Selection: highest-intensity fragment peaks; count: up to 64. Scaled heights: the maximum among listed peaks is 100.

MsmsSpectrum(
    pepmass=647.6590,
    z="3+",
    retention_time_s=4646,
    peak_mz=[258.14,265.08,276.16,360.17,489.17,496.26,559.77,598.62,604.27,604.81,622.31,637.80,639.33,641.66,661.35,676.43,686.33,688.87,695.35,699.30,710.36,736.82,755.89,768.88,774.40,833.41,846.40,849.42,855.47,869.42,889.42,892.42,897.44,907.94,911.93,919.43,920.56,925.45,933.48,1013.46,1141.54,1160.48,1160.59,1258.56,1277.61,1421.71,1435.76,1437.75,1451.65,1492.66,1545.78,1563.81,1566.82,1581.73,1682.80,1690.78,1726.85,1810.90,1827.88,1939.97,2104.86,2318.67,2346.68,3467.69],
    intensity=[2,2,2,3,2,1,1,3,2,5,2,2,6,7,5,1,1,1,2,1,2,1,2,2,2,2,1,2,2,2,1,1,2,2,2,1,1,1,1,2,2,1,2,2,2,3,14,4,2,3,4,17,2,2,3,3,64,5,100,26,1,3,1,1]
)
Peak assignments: 276.16 y2, 639.33 y5, 710.36 y6, 604.81 y10^2, 661.35 y11^2, 1435.76 y12, 1563.81 y13, 1726.85 y14, 1827.88 y15, 559.77 b9^2, 695.35 b12^2, 833.41 b14^2, 258.14 y2-H2O, 622.31 y5-NH3, 1545.78 y13-H2O, 686.33 b12-H2O^2, 889.42 b15-NH3^2, 641.66 precursor-H2O^3, 265.08 int(TM[Dioxidation])
Top candidate: ITM[Dioxidation]QNLNDRLASYLEK
Conf.: probable, 85%
Alternative assignments: -
Formula: C82H137N23O29S
Share of listed intensity explained: 67%
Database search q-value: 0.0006
Source protein: Keratin, type I cytoskeletal 13 (KRT13, P13646)
Residues: 106-121
Taxon: Homo sapiens
Observed mass: 1939.955 Da
Order not shown by the fragments: N7-R9, Y13-L14, E15-K16

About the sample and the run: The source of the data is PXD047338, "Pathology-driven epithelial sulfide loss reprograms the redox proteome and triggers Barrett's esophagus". Sample from Homo sapiens. Sample details: material: esophageal biopsy. Cleaved with trypsin. Tandem mass spectra were obtained on timsTOF Pro 2.